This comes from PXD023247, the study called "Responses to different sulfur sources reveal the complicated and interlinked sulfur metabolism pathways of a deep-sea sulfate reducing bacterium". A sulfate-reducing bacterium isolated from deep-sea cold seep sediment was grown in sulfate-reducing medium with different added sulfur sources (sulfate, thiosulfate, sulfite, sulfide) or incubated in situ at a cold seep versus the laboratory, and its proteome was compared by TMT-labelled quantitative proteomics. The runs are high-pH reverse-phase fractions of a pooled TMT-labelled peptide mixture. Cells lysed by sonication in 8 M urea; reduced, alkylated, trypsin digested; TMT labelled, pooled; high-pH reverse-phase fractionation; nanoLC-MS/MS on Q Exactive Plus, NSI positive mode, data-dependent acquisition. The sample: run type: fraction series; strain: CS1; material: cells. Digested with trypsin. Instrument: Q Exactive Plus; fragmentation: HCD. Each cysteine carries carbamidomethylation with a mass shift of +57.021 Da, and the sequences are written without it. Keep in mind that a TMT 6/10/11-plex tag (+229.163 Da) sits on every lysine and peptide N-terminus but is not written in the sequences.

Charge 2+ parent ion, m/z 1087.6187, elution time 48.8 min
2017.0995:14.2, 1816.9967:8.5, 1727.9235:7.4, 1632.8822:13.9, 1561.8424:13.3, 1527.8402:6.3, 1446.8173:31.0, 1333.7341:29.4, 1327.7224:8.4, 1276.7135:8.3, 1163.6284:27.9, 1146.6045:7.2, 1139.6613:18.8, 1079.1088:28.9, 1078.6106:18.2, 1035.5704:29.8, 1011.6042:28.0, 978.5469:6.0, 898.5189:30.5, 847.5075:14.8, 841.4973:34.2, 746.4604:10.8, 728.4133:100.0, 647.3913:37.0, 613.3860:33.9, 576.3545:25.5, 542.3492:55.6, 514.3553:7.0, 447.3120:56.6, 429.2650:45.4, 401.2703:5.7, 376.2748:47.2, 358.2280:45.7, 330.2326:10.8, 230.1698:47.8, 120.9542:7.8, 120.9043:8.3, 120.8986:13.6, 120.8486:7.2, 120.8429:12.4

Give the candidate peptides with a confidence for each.
QALADLGIQGMTVAEAK, probability 99%

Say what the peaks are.
b5 = 728.41; y2 = 447.31; b3 = 542.35; whole tag = 230.17; y1 = 376.27; b1 = 358.23; b2 = 429.27; y4 = 647.39; b6 = 841.50; b4 = 613.39; y12 = 1446.82; b7 = 898.52; y8 = 1035.57; y11 = 1333.73; parent-NH3(2+) = 1079.11; b8 = 1011.60; y9 = 1163.63; y3 = 576.35; b9 = 1139.66; parent-H2O(2+) = 1078.61; y6 = 847.51; y14 = 1632.88; y13 = 1561.84; a1 = 330.23; y5 = 746.46; y16 = 1817.00; b11 = 1327.72; y10 = 1276.71; b15 = 1727.92; y9-NH3 = 1146.60; a3 = 514.36; b13 = 1527.84; y7 = 978.55; a2 = 401.27

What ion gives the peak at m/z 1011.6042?
You are looking at b8 at m/z 1011.6042, which corresponds to the first 8 residues (QALADLGI), charge 1+.